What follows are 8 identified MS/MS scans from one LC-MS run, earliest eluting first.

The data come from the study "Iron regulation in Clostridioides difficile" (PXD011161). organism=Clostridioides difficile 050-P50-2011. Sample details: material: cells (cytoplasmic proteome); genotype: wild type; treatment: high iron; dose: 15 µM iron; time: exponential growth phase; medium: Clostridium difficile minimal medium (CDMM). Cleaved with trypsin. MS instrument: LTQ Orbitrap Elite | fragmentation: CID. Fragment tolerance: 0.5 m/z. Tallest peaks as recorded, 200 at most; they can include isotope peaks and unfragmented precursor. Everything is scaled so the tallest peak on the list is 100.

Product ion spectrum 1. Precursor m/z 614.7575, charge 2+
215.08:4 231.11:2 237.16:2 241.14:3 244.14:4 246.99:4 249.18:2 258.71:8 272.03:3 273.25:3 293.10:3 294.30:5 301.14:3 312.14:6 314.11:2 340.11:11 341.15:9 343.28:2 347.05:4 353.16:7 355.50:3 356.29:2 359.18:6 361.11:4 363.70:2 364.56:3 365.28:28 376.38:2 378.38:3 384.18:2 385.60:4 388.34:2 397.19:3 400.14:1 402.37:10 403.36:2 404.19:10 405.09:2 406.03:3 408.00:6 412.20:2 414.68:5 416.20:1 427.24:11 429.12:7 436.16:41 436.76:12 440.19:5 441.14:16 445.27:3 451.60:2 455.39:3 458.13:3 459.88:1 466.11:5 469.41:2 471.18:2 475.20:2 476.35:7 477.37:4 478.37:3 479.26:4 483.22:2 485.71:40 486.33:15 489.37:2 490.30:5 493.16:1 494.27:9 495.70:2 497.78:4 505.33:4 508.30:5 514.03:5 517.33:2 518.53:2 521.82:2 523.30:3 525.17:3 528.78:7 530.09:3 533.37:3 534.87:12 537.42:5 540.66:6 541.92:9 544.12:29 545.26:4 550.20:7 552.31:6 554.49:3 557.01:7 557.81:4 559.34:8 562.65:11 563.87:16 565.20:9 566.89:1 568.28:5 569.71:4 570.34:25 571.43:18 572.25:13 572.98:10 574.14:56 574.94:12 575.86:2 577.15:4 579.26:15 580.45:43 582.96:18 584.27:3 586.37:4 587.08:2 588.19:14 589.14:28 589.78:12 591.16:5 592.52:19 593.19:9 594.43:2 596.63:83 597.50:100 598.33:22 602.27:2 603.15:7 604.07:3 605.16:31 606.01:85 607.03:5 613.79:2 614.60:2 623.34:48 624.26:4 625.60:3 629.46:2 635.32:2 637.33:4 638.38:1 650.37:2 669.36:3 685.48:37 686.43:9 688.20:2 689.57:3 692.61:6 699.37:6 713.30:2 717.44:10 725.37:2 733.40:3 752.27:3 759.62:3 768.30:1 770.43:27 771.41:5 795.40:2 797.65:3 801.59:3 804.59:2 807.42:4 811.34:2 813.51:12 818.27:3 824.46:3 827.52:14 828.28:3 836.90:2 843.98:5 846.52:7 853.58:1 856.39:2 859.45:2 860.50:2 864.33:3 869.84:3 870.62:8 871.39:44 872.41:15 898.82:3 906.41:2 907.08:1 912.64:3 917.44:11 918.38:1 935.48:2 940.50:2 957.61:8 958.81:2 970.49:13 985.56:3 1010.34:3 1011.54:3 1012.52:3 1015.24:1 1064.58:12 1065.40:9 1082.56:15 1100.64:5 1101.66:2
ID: EEVTM[Oxidation]EEAM[Oxidation]K
Est. probability: 99%
Next best: n/a
Assigned peaks: 241.14 b2-H2O, 294.30 y2, 365.28 y3, 436.16 y7 2+, 485.71 y8 2+, 494.27 y4, 606.01 parent-H2O 2+, 623.34 y5, 624.26 y5 iso1, 717.44 b6-H2O, 770.43 y6, 771.41 y6 iso1, 864.33 b7, 871.39 y7, 872.41 y7 iso1, 917.44 b8-H2O, 918.38 b8-H2O iso1, 970.49 y8, 1082.56 b9

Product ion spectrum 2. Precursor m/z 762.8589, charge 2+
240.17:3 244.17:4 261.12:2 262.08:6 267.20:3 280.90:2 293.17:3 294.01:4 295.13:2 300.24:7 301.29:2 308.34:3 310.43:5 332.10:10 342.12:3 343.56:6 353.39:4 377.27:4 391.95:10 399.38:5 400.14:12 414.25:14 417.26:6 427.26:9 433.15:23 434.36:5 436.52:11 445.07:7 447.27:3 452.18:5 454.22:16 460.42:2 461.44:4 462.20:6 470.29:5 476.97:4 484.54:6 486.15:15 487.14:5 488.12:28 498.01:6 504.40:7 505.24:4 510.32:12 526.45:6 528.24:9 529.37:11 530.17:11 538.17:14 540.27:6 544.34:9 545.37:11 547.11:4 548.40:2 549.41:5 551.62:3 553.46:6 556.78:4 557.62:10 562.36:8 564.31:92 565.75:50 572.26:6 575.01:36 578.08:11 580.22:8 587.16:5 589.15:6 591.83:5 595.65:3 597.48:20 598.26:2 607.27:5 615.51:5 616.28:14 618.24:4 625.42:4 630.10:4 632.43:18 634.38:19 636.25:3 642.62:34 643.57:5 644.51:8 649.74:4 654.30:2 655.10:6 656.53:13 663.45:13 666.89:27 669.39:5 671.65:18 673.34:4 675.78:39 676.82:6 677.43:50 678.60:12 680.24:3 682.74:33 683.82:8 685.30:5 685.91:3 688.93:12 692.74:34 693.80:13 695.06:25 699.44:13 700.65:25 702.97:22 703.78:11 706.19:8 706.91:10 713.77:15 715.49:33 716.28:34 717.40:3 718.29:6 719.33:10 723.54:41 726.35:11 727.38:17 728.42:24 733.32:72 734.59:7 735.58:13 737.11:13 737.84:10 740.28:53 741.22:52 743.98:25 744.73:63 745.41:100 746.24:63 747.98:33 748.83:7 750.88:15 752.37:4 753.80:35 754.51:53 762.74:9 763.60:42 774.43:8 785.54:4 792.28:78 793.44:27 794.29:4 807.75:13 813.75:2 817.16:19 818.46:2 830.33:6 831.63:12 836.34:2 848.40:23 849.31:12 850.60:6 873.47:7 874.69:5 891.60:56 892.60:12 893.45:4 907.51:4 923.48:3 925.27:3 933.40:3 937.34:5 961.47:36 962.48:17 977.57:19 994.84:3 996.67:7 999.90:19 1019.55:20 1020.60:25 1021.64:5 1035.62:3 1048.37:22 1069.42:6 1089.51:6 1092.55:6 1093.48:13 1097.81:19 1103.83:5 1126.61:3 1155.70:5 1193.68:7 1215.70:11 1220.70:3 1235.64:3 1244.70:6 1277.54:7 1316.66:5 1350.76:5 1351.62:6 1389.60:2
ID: SSSDEKVDISTNSR
Est. probability: 99%
Next best: n/a
Assigned peaks: 488.12 b5-H2O, 510.32 y9 2+, 564.31 y5, 575.01 y10 2+, 616.28 b6-H2O, 632.43 y11 2+ or b12 2+, 634.38 b6, 675.78 y12 2+ or b13 2+, 677.43 y6, 678.60 y6 iso1, 719.33 y13 2+, 733.32 b7, 753.80 parent-H2O 2+, 774.43 y7-H2O, 792.28 y7, 793.44 y7 iso1, 830.33 b8-H2O, 848.40 b8, 849.31 b8 iso1, 873.47 y8-H2O, 891.60 y8, 892.60 y8 iso1, 961.47 b9, 962.48 b9 iso1, 1019.55 y9

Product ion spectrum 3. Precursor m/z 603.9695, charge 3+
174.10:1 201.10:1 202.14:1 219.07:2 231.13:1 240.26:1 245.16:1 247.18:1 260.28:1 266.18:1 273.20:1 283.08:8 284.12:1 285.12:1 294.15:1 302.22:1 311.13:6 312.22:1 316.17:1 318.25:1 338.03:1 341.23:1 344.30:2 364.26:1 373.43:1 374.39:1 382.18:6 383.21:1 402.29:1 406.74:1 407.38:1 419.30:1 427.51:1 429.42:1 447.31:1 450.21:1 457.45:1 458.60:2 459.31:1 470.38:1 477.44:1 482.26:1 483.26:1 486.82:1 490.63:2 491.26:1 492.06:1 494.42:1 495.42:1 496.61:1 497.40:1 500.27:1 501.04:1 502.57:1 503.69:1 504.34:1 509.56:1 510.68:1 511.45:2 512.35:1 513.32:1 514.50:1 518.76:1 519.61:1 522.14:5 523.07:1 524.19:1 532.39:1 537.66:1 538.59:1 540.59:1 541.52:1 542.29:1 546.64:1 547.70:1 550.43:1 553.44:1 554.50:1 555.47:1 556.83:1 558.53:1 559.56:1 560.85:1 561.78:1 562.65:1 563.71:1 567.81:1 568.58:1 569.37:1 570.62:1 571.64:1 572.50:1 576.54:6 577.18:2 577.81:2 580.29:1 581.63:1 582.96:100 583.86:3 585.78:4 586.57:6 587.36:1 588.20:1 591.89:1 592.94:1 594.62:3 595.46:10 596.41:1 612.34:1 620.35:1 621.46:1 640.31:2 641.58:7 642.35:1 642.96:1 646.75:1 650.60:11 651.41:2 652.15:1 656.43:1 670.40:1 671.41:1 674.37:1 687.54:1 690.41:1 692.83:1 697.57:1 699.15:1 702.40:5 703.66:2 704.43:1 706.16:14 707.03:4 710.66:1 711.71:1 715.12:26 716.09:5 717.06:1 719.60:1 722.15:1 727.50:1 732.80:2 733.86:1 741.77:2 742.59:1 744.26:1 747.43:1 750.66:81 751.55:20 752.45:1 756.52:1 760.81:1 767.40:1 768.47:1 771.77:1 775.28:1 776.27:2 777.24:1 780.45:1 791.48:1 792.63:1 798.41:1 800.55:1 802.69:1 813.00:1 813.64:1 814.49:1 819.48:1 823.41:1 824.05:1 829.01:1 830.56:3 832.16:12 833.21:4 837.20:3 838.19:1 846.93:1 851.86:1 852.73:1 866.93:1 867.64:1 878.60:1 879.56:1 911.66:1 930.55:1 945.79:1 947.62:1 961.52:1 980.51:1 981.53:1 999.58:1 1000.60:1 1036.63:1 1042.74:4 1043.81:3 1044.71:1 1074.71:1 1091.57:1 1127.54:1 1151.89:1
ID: M[Oxidation]YAEEKPDQVTEIIK
Est. probability: 99%
Next best: n/a
Assigned peaks: 283.08 a2, 311.13 b2, 382.18 b3, 383.21 b3 iso1, 490.63 b8 2+, 585.78 y10 2+, 595.46 b10-H2O 2+, 641.58 y11-H2O 2+, 650.60 y11 2+, 702.40 y6, 706.16 y12-H2O 2+, 715.12 y12 2+, 750.66 y13 2+, 830.56 y7, 832.16 y14 2+, 1042.74 y9, 1043.81 y9 iso1

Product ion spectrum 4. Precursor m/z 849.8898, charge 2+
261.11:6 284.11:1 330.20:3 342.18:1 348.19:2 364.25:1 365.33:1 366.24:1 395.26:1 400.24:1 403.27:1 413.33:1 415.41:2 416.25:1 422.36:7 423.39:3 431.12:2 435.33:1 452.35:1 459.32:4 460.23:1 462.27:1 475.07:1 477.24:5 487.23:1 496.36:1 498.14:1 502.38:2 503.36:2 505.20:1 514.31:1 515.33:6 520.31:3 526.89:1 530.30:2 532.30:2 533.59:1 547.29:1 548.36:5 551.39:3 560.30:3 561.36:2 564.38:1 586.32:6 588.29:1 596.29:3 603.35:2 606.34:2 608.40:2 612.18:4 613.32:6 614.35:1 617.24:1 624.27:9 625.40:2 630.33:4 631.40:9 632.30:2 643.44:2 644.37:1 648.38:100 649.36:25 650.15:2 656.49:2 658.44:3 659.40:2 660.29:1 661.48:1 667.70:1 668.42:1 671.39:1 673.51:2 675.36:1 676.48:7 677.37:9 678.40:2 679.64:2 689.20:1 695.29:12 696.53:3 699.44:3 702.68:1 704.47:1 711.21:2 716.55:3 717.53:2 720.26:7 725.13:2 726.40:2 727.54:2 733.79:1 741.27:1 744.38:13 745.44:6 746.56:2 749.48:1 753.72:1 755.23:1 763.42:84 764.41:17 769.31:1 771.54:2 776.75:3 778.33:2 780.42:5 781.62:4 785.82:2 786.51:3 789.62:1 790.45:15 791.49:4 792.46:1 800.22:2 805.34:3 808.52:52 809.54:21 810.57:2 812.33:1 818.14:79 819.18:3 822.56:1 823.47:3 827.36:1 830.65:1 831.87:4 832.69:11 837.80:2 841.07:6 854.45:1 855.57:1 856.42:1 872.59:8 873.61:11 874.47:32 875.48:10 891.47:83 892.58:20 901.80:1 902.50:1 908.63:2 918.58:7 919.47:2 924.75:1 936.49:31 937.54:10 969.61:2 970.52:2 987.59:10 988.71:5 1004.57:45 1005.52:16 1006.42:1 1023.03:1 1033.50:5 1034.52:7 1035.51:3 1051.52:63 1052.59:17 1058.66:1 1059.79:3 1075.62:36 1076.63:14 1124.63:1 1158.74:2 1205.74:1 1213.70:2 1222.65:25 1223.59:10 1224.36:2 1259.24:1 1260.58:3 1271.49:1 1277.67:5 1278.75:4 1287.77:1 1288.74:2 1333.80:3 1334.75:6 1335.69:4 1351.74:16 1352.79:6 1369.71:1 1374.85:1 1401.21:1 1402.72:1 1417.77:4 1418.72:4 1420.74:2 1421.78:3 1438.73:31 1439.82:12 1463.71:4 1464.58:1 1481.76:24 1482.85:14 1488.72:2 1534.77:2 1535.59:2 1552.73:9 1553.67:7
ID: M[Oxidation]LSEM[Oxidation]AIQDPEGFAK
Est. probability: 99%
Next best: n/a
Assigned peaks: 261.11 b2, 330.20 b3-H2O, 348.19 b3, 422.36 y4, 423.39 y4 iso1, 459.32 b4-H2O, 460.23 b4-H2O iso1, 477.24 b4, 551.39 y5, 596.29 a5, 624.27 b5, 625.40 b5 iso1, 631.40 y6-NH3, 632.30 y6-NH3 iso1, 648.38 y6, 649.36 y6 iso1, 677.37 b6-H2O, 678.40 b6-H2O iso1, 695.29 b6, 763.42 y7, 764.41 y7 iso1, 780.42 a7, 790.45 b7-H2O, 791.49 b7-H2O iso1, 808.52 b7, 809.54 b7 iso1, 874.47 y8-NH3, 875.48 y8-NH3 iso1, 891.47 y8, 892.58 y8 iso1, 936.49 b8, 937.54 b8 iso1, 987.59 y9-NH3, 988.71 y9-NH3 iso1, 1004.57 y9, 1005.52 y9 iso1, 1033.50 b9-H2O, 1034.52 b9-NH3, 1035.51 b9-NH3 iso1, 1051.52 b9, 1052.59 b9 iso1, 1075.62 y10, 1076.63 y10 iso1, 1222.65 y11, 1223.59 y11 iso1, 1260.58 b11-NH3, 1277.67 b11, 1278.75 b11 iso1, 1351.74 y12, 1352.79 y12 iso1, 1420.74 y13-H2O, 1421.78 y13-NH3, 1438.73 y13, 1439.82 y13 iso1, 1463.71 b13-H2O, 1464.58 b13-H2O iso1, 1481.76 b13, 1482.85 b13 iso1, 1552.73 b14, 1553.67 b14 iso1

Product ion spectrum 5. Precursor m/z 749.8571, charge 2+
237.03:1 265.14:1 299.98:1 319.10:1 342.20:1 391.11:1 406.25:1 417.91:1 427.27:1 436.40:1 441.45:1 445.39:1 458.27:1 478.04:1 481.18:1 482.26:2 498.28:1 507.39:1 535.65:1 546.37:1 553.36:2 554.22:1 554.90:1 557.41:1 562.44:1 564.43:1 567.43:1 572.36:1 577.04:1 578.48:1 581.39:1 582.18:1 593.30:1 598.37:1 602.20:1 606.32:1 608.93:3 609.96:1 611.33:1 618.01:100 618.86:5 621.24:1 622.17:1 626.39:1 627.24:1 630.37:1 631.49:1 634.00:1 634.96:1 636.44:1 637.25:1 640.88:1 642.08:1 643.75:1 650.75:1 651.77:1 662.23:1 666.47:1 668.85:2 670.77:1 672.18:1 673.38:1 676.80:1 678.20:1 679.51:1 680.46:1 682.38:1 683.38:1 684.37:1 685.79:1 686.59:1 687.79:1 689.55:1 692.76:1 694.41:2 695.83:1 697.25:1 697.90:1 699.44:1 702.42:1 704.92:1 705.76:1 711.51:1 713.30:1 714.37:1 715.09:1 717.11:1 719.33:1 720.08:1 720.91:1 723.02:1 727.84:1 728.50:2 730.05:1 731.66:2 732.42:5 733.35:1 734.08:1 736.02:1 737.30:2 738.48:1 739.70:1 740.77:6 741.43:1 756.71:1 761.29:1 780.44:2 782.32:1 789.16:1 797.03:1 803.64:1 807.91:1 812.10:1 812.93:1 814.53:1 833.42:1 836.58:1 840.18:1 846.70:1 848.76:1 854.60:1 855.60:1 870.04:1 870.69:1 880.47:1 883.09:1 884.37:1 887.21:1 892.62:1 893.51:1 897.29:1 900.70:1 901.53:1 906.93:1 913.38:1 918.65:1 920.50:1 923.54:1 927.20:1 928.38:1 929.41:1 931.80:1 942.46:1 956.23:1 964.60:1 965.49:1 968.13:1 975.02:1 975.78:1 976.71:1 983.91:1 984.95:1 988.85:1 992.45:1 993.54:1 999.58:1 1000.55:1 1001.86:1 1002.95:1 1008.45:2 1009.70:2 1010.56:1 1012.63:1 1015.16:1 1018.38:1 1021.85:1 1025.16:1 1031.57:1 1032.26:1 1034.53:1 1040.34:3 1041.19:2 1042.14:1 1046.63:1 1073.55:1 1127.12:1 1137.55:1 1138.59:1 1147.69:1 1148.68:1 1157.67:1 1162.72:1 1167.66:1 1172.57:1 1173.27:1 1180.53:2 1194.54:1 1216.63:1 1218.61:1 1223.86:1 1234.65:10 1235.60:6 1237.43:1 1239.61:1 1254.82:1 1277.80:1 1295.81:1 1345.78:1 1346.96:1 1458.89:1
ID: YTPEDLNLAYDGK
Est. probability: 99%
Next best: n/a
Assigned peaks: 482.26 y4, 608.93 y11-H2O 2+, 618.01 y11 2+, 740.77 parent-H2O 2+, 780.44 y7, 1234.65 y11, 1235.60 y11 iso1

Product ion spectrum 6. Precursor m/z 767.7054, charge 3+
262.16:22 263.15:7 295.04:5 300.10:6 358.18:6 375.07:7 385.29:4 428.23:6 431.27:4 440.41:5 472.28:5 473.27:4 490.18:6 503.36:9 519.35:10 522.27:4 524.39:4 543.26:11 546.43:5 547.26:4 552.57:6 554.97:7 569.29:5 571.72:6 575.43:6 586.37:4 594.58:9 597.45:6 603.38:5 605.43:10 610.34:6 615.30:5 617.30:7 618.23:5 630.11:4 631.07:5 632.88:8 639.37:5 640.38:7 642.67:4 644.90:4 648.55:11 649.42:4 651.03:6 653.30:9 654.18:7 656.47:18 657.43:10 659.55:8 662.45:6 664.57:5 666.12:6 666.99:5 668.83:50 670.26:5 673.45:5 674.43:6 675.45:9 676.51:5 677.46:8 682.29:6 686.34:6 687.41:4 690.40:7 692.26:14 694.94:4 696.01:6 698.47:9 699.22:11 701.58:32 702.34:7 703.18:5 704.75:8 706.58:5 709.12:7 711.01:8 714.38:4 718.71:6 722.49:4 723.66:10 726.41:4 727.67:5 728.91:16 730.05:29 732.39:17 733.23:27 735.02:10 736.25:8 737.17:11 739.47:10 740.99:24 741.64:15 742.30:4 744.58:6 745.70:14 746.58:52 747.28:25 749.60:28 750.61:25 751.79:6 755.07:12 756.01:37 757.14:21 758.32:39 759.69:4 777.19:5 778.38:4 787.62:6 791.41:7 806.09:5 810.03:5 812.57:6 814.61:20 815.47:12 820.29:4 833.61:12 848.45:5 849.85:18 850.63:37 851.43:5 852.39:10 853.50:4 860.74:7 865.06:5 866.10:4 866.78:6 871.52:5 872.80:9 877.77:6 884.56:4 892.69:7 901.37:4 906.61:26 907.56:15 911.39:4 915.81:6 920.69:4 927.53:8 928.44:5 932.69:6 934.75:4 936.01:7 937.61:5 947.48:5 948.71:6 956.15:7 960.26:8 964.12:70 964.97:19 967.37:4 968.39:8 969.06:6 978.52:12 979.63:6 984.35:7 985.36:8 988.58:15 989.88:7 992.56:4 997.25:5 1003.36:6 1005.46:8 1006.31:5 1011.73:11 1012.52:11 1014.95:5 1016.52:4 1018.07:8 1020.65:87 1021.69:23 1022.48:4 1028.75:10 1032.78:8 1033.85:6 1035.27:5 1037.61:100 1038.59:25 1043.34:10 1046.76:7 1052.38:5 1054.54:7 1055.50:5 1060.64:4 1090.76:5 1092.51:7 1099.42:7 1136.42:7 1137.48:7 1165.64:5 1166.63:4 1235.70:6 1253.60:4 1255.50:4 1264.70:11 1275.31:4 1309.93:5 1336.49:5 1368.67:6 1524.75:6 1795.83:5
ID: NLM[Oxidation]DLAIIHKTEEEEAADSR
Est. probability: 98%
Next best: n/a
Assigned peaks: 262.16 y2, 490.18 b4, 519.35 y5, 603.38 b5, 648.55 y6, 649.42 y6 iso1, 656.47 b6-H2O, 657.43 b6-H2O iso1, 674.43 b6, 692.26 y18 3+ or y12-H2O 2+, 698.47 b12 2+, 701.58 y12 2+, 730.05 y19 3+, 758.32 y13 2+, 814.61 y14 2+, 849.85 y15 2+, 906.61 y16 2+ or y8, 927.53 b16 2+, 964.12 y17 2+, 1011.73 b18-H2O 2+, 1020.65 b18 2+, 1028.75 y18-H2O 2+, 1037.61 b9 or y18 2+, 1136.42 y10, 1165.64 b10, 1166.63 b10 iso1, 1264.70 y11, 1524.75 b13

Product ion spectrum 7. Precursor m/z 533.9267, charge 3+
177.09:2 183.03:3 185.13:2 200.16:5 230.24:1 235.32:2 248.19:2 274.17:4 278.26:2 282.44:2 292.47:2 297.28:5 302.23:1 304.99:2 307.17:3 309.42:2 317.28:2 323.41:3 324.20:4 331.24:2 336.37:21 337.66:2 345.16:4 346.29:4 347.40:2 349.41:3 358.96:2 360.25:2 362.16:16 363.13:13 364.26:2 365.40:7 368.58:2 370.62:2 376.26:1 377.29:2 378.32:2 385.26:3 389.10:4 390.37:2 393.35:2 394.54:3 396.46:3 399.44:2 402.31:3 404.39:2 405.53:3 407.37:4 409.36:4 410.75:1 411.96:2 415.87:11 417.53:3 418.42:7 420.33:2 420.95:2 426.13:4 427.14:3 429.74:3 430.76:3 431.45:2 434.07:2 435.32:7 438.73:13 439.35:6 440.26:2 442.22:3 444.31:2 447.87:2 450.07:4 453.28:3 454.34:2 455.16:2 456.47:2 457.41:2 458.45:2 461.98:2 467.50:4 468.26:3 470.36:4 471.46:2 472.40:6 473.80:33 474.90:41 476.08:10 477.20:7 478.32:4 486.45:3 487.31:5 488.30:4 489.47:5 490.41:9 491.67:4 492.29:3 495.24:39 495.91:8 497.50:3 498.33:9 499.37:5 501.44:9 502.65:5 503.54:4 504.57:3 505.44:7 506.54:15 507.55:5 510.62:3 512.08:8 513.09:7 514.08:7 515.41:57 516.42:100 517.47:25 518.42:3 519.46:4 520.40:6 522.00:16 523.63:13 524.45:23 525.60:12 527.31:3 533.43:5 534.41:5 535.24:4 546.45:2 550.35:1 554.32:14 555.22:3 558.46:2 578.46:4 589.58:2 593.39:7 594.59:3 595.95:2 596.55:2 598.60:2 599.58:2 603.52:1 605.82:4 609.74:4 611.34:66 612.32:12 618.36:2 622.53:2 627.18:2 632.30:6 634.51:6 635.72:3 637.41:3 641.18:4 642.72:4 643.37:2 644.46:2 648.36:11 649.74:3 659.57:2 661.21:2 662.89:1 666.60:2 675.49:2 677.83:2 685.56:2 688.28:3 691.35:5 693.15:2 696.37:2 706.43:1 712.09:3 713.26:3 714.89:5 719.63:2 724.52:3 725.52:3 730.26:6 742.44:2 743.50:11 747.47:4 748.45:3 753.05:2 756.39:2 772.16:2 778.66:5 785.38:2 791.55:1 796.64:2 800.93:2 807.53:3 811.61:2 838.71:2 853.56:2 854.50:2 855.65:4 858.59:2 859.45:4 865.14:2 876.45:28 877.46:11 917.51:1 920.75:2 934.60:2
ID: NSDAIFVELGDTYR
Est. probability: 99%
Next best: n/a
Assigned peaks: 438.73 b8 2+, 495.24 b9 2+, 523.63 b10 2+, 554.32 y4, 555.22 y4 iso1, 611.34 y5, 612.32 y5 iso1, 648.36 b6, 743.50 y13 2+, 747.47 b7, 876.45 b8, 877.46 b8 iso1

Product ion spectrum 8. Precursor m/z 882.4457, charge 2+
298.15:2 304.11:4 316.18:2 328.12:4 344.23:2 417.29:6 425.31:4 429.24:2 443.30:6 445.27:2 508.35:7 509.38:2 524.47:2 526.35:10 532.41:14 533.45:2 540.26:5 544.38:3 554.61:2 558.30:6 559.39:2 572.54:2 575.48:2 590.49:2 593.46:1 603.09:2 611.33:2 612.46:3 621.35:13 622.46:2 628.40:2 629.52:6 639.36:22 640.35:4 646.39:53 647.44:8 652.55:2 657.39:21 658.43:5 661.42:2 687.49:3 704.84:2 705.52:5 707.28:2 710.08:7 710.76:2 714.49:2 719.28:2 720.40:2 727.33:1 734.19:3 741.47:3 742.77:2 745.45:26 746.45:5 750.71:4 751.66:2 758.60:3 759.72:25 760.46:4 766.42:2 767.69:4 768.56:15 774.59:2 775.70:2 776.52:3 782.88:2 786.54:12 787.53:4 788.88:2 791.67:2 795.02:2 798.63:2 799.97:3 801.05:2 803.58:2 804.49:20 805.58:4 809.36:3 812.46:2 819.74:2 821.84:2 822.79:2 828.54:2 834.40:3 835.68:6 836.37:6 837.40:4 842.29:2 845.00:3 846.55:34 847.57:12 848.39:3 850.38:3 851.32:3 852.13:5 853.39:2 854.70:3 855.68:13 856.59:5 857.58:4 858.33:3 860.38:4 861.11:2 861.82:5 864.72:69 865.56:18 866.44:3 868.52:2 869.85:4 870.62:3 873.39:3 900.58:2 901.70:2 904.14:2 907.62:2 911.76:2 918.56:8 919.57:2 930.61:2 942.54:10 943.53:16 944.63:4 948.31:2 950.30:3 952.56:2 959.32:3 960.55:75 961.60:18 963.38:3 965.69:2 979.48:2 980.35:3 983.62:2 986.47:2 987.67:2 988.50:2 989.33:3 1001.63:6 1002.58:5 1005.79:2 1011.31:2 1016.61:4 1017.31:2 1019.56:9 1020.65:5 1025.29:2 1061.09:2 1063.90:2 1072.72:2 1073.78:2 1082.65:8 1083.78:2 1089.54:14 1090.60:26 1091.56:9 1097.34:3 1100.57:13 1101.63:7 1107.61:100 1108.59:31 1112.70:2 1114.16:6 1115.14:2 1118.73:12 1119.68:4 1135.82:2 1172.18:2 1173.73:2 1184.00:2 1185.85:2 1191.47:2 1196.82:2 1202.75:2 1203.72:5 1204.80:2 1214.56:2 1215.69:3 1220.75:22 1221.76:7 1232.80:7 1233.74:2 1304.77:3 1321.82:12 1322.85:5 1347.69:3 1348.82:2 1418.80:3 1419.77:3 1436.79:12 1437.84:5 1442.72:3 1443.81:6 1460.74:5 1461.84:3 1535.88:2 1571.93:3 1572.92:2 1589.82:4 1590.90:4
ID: EVVDTLFNTVNDIER
Est. probability: 99%
Next best: n/a
Assigned peaks: 417.29 y3, 425.31 b4-H2O, 443.30 b4, 526.35 b5-H2O, 532.41 y4, 533.45 y4 iso1, 544.38 b5, 639.36 b6-H2O, 640.35 b6-H2O iso1, 646.39 y5, 647.44 y5 iso1, 657.39 b6, 658.43 b6 iso1, 745.45 y6, 746.45 y6 iso1, 768.56 y13 2+, 786.54 b7-H2O, 787.53 b7-H2O iso1, 804.49 b7, 805.58 b7 iso1, 828.54 y7-H2O, 846.55 y7, 847.57 y7 iso1, 900.58 b8-H2O, 918.56 b8, 919.57 b8 iso1, 942.54 y8-H2O, 943.53 y8-NH3, 944.63 y8-NH3 iso1, 960.55 y8, 961.60 y8 iso1, 1001.63 b9-H2O, 1019.56 b9, 1020.65 b9 iso1, 1089.54 y9-H2O, 1090.60 y9-NH3, 1091.56 y9-NH3 iso1, 1100.57 b10-H2O, 1107.61 y9, 1108.59 y9 iso1, 1118.73 b10, 1119.68 b10 iso1, 1202.75 y10-H2O, 1203.72 y10-NH3, 1204.80 y10-NH3 iso1, 1215.69 b11-NH3, 1220.75 y10, 1221.76 y10 iso1, 1304.77 y11-NH3, 1321.82 y11, 1322.85 y11 iso1, 1347.69 b12, 1348.82 b12 iso1, 1418.80 y12-H2O, 1419.77 y12-NH3, 1436.79 y12, 1437.84 y12 iso1, 1443.81 b13-NH3, 1460.74 b13, 1461.84 b13 iso1, 1589.82 b14, 1590.90 b14 iso1